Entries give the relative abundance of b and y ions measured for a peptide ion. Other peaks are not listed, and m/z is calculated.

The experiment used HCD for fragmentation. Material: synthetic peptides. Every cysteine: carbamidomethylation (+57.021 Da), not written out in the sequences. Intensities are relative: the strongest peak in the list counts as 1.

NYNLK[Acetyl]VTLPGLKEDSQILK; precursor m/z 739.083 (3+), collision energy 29
BEGIN PEAKS
147.113:0.140 [y1]
260.197:0.190 [y2]
278.114:0.830 [b2]
392.156:0.390 [b3]
505.241:0.170 [b4]
588.372:0.140 [y5]
614.351:0.710 [y11++]
670.893:0.200 [y12++]
703.398:0.050 [y6]
721.417:0.570 [y13++]
770.951:0.930 [y14++]
832.441:0.060 [y7]
856.004:1.000 [y15++]
912.546:0.470 [y16++]
960.536:0.120 [y8]
969.567:0.490 [y17++]
1130.642:0.060 [y10]
1227.694:0.790 [y11]
1340.778:0.050 [y12]
1441.826:0.130 [y13]
1540.895:0.060 [y14]
END PEAKS

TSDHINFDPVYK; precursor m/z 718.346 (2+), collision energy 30
BEGIN PEAKS
147.113:0.190 [y1]
310.176:0.640 [y2]
441.173:0.430 [b4]
465.701:0.080 [b8++]
506.297:1.000 [y4]
514.228:0.100 [b9++]
554.257:0.290 [b5]
566.793:0.180 [y9++]
621.324:0.060 [y5]
624.306:0.130 [y10++]
668.300:0.160 [b6]
882.436:0.290 [y7]
930.395:0.700 [b8]
995.520:0.120 [y8]
1126.516:0.180 [b10]
END PEAKS

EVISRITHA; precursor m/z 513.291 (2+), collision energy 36
BEGIN PEAKS
227.114:0.440 [y2]
229.118:0.260 [b2]
328.162:0.110 [y3]
342.202:0.020 [b3]
342.693:0.020 [y6++]
399.235:0.110 [y7++]
441.246:0.030 [y4]
448.769:0.100 [y8++]
468.767:0.120 [b8++]
585.336:0.190 [b5]
597.347:0.060 [y5]
684.379:0.600 [y6]
698.420:0.070 [b6]
797.463:1.000 [y7]
799.467:0.420 [b7]
896.531:0.080 [y8]
END PEAKS

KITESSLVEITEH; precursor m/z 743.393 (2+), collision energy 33
BEGIN PEAKS
156.077:1.000 [y1]
242.186:0.122 [b2]
285.119:0.174 [y2]
343.234:0.051 [b3]
386.167:0.327 [y3]
494.271:0.010 [b9++]
499.251:0.163 [y4]
559.309:0.020 [b5]
628.294:0.143 [y5]
646.341:0.020 [b6]
727.362:0.082 [y6]
759.425:0.061 [b7]
840.446:0.041 [y7]
858.493:0.061 [b8]
927.478:0.041 [y8]
987.536:0.071 [b9]
1014.510:0.061 [y9]
1100.620:0.031 [b10]
1143.553:0.031 [y10]
1244.600:0.112 [y11]
1357.685:0.010 [y12]
END PEAKS

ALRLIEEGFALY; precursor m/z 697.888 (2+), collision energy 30
BEGIN PEAKS
182.081:0.230 [y1]
185.128:0.070 [b2]
295.165:0.290 [y2]
341.230:0.030 [b3]
366.202:0.020 [y3]
413.245:0.010 [b7++]
441.756:0.110 [b8++]
454.314:0.020 [b4]
515.290:0.090 [b9++]
550.809:0.040 [b10++]
567.398:0.090 [b5]
696.440:0.090 [b6]
825.483:0.090 [b7]
882.504:0.370 [b8]
1029.573:0.320 [b9]
1100.610:1.000 [b10]
1213.694:0.150 [b11]
END PEAKS

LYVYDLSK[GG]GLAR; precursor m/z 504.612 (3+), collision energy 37
BEGIN PEAKS
175.119:0.240 [y1]
246.156:0.190 [y2]
277.155:0.470 [b2]
329.703:0.050 [y5++]
359.240:0.100 [y3]
373.219:0.090 [y6++]
376.223:0.050 [b3]
416.262:1.000 [y4]
429.761:0.080 [y7++]
487.275:0.040 [y8++]
568.807:0.080 [y9++]
654.313:0.020 [b5]
658.399:0.400 [y5]
745.432:0.990 [y6]
858.516:0.580 [y7]
973.543:0.940 [y8]
1136.606:0.470 [y9]
1235.674:0.020 [y10]
END PEAKS

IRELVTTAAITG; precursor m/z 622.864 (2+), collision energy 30
BEGIN PEAKS
177.087:0.510 [y2]
290.171:0.050 [y3]
407.245:0.060 [b7++]
442.764:0.210 [b8++]
478.282:0.140 [b9++]
512.319:0.020 [b4]
534.824:0.010 [b10++]
585.348:0.260 [b11++]
611.388:0.080 [b5]
712.435:0.040 [b6]
813.483:0.080 [b7]
884.520:0.220 [b8]
955.557:1.000 [b9]
1068.641:0.370 [b10]
END PEAKS

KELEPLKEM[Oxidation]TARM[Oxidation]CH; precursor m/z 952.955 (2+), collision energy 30
BEGIN PEAKS
156.077:0.126 [y1]
258.145:0.221 [b2]
316.107:0.084 [y2]
371.229:0.168 [b3]
463.143:0.095 [y3]
500.271:1.000 [b4]
619.244:0.095 [y4]
690.281:0.105 [y5]
703.323:0.495 [y11++]
710.408:0.274 [b6]
767.844:0.063 [y12++]
791.329:0.095 [y6]
824.386:0.411 [y13++]
838.503:0.274 [b7]
875.420:0.305 [b14++]
938.364:0.116 [y7]
967.546:0.105 [b8]
1067.407:0.200 [y8]
1195.502:0.084 [y9]
1405.639:0.263 [y11]
END PEAKS

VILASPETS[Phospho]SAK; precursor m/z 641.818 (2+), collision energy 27
BEGIN PEAKS
147.113:0.160 [y1]
213.160:1.000 [b2]
305.182:0.020 [y3]
326.244:0.370 [b3]
397.281:0.120 [b4]
400.165:0.080 [y7++]
443.681:0.180 [y8++]
484.313:0.050 [b5]
535.742:0.130 [y10++]
573.228:0.050 [y5]
799.323:0.780 [y7]
886.355:0.690 [y8]
957.392:0.670 [y9]
1070.477:0.860 [y10]
1136.523:0.050 [b11]
1183.561:0.040 [y11]
END PEAKS

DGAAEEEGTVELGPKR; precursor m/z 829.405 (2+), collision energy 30
BEGIN PEAKS
175.119:0.300 [y1]
244.093:0.800 [b3]
315.130:0.300 [b4]
457.288:0.600 [y4]
570.372:0.400 [y5]
607.822:0.100 [y11++]
699.415:0.500 [y6]
707.862:0.200 [y13++]
771.892:0.400 [y15++]
798.483:0.400 [y7]
899.531:0.200 [y8]
956.552:1.000 [y9]
1085.595:0.800 [y10]
1214.638:0.600 [y11]
1343.680:0.400 [y12]
END PEAKS

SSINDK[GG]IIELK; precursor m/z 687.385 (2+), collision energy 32
BEGIN PEAKS
147.113:0.530 [y1]
175.071:0.270 [b2]
260.197:0.830 [y2]
288.155:0.080 [b3]
389.239:0.590 [y3]
402.198:0.070 [b4]
429.276:0.030 [y6++]
486.790:0.120 [y7++]
502.324:0.750 [y4]
517.225:0.090 [b5]
543.811:0.230 [y8++]
600.353:0.280 [y9++]
615.408:0.490 [y5]
643.869:0.070 [y10++]
759.363:0.110 [b6]
857.545:0.310 [y6]
872.447:0.130 [b7]
972.572:0.520 [y7]
985.531:0.070 [b8]
1086.615:1.000 [y8]
1114.574:0.060 [b9]
1199.699:0.110 [y9]
1227.658:0.010 [b10]
END PEAKS

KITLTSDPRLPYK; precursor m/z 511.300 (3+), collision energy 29
BEGIN PEAKS
147.113:0.050 [y1]
387.237:1.000 [y6++]
538.790:0.010 [y9++]
595.332:0.010 [y10++]
645.856:0.050 [y11++]
702.398:0.020 [y12++]
759.425:0.120 [b7]
773.467:0.020 [y6]
END PEAKS

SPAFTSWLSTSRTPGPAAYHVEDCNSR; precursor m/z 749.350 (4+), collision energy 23
BEGIN PEAKS
185.092:0.312 [b2]
256.129:0.562 [b3]
403.198:0.250 [b4]
504.245:0.125 [b5]
508.714:0.125 [y8++]
536.225:0.062 [y4]
673.310:0.062 [y18+++]
702.320:0.250 [y19+++]
706.013:0.062 [b20+++]
740.015:0.312 [y20+++]
780.294:0.188 [y6]
786.847:0.125 [y14++]
802.042:0.312 [y21+++]
831.052:0.562 [y22+++]
864.735:1.000 [y23+++]
879.362:0.125 [y7]
913.758:0.625 [y24+++]
937.437:0.562 [y25+++]
END PEAKS